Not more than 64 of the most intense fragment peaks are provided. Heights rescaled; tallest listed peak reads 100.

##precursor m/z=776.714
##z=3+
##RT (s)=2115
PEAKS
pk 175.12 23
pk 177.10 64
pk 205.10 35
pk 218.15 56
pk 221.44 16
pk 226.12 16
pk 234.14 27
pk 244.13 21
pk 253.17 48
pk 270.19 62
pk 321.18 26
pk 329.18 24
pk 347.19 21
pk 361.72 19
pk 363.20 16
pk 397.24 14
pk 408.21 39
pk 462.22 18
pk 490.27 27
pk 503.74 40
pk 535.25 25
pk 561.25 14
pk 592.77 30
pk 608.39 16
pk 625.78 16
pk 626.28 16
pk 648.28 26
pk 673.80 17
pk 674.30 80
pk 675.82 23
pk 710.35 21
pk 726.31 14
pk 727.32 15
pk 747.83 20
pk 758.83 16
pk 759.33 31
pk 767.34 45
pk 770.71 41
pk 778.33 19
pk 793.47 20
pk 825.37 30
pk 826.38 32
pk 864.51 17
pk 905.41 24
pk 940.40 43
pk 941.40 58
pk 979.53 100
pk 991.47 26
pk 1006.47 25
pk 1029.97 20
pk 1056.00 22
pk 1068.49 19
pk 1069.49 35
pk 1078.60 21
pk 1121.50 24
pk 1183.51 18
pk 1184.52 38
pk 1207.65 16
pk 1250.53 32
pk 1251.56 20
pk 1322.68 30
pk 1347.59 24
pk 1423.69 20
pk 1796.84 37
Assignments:
218.15	y2 +AK
347.19	y3 +E
462.22	y4 +D
648.28	y6 +GE
905.41	y8 +KE
1006.47	y9 +T
503.74	y9^2
1121.50	y10 +D
561.25	y10^2
1250.53	y11 +E
625.78	y11^2
1029.97	y21^2
270.19	b2 +LR
608.39	b6
361.72	b8^2 +GG
793.47	b9 +A
397.24	b9^2
864.51	b10 +A
979.53	b11 +D
490.27	b11^2
1078.60	b12 +V
1207.65	b13 +E
1322.68	b14 +D
991.47	b20^2
1056.00	b21^2 +E
329.18	y3-H2O
759.33	y14-H2O^2
253.17	b2-NH3
175.12	b3-H2O^2
770.71	prec-H2O^3
226.12	int(PGA)
626.28	y11^2 M+1
Assignment: LRPGALGGAADVEDTKEGEDEAK
Chance of being right: 0.99
PTMs: none
Explained intensity: 49%
Backbone bonds with an ion: 14 of 22
Protein match: 1-phosphatidylinositol 4,5-bisphosphate phosphodiesterase beta-3 (PLCB3, Q01970)
Protein positions: 1007-1029
Neutral mass: 2327.120 Da
Probably mixed in: GFYDKDSSGWSSSK [z=2] - b2 205.10, y2 234.14, y3 321.18, y4 408.21, b6 726.31, y8 825.37, y9 940.40, y10 1068.49, y11 1183.51

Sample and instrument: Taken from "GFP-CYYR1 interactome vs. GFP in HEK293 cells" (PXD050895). Taxonomy: Homo sapiens. Sample details: strain: HEK293; material: cell lysate; extract: GFP-Trap affinity pull-down. enzyme=trypsin. Precursors were fragmented using HCD; instrument: Q Exactive HF-X.